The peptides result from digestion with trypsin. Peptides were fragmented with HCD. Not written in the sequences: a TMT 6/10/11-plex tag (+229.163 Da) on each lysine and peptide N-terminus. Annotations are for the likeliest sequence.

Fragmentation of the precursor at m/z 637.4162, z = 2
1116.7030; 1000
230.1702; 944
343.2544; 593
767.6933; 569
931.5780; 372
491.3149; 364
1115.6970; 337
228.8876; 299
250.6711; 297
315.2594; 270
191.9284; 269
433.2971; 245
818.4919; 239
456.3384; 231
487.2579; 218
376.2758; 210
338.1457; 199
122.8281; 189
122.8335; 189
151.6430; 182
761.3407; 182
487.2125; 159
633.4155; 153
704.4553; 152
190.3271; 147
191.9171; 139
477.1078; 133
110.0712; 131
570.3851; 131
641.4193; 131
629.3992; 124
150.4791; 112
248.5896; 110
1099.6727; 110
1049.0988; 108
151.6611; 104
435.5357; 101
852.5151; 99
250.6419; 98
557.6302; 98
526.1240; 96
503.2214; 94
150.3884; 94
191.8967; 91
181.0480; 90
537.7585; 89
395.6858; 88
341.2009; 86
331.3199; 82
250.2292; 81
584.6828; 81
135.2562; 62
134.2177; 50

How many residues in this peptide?
8 residues long.

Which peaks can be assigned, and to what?
intact tag 230.1702
a1 315.2594
b1 343.2544
y1 376.2758
y2 433.2971
b2 456.3384
b3 570.3851
y4 633.4155
b4 641.4193
y5 704.4553
y6 818.4919
y7 931.5780

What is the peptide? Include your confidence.
* ILNASLGK | 0.99

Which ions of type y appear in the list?
y1, y2, y4, y5, y6 and y7.